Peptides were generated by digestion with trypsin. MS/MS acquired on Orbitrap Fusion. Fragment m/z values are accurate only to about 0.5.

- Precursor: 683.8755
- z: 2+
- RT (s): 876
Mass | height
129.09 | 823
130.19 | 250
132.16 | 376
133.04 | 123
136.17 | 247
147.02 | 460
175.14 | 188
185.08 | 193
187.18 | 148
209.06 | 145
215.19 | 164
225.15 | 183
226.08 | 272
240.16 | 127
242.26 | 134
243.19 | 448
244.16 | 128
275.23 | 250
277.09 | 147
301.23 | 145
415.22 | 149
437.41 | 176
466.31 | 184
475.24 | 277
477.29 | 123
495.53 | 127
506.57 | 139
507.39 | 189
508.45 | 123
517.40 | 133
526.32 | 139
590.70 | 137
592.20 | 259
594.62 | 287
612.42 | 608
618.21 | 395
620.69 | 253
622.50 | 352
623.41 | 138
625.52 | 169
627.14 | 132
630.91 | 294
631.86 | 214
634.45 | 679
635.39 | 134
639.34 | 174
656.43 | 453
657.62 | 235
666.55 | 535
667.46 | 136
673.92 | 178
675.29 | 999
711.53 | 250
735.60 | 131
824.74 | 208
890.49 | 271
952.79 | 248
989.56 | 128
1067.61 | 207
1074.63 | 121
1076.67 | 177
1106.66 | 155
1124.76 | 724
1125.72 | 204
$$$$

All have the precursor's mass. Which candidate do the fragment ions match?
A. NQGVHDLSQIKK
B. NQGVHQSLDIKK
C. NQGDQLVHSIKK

The answer is C.

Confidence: confident, 99%
Identified fragments: 129.09 (y1-H2O), 147.02 (y1), 215.19 (a2), 225.15 (b2-H2O), 226.08 (b2-NH3), 243.19 (b2), 275.23 (y2), 415.22 (b4), 475.24 (y4), 526.32 (b5-NH3), 612.42 (y5), 627.14 (y11(2+)), 639.34 (b6-NH3), 656.43 (b6), 657.62 (b6+i), 675.29 (parent-H2O(2+)), 711.53 (y6), 824.74 (y7), 952.79 (y8), 1067.61 (y9), 1074.63 (b10-H2O), 1106.66 (y10-H2O), 1124.76 (y10), 1125.72 (y10+i)